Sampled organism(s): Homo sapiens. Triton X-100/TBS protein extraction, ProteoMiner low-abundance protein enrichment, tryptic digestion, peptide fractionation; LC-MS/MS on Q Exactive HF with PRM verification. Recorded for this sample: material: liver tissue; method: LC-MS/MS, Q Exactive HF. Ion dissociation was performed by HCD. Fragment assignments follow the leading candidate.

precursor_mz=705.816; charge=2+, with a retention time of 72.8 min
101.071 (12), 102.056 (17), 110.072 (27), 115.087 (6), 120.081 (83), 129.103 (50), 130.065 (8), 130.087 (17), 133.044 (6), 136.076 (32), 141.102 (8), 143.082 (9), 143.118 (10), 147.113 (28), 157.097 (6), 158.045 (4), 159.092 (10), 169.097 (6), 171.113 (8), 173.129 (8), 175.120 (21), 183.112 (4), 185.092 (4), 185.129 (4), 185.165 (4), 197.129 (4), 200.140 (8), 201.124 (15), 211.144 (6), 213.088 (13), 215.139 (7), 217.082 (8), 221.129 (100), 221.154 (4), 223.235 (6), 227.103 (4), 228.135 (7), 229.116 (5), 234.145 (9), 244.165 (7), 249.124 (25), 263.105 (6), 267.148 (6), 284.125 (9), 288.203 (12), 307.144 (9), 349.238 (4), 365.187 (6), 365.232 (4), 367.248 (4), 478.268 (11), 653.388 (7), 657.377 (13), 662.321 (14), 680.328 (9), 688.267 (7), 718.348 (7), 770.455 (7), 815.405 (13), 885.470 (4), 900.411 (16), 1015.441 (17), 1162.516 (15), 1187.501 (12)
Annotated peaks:
y(1): 147.113
y(2): 234.145
y(3): 365.187
y(4): 478.268
y(6): 680.328
y(8): 900.411
y(9): 1015.441
y(10): 1162.516
b(2): 249.124
y(1)-H2O: 129.103
y(1)-NH3: 130.087
y(6)-H2O: 662.321
a(2): 221.129
DL-CO internal: 201.124
DL internal: 229.116
FN(+0.98) internal: 263.105
imm(F): 120.081
imm(Y): 136.076
Putative peptide: TFFN(+0.98)GYSDLMSK (prob. 0.99)
Chemical formula: C64H91N13O21S
Calculated monoisotopic mass: 1409.6173 Da
Protein match: Microsomal triglyceride transfer protein large subunit (MTTP, P55157)
Position in protein: 705-716
Organism: Homo sapiens
Order taken from the database: T1-F2, G5-Y6, S7-D8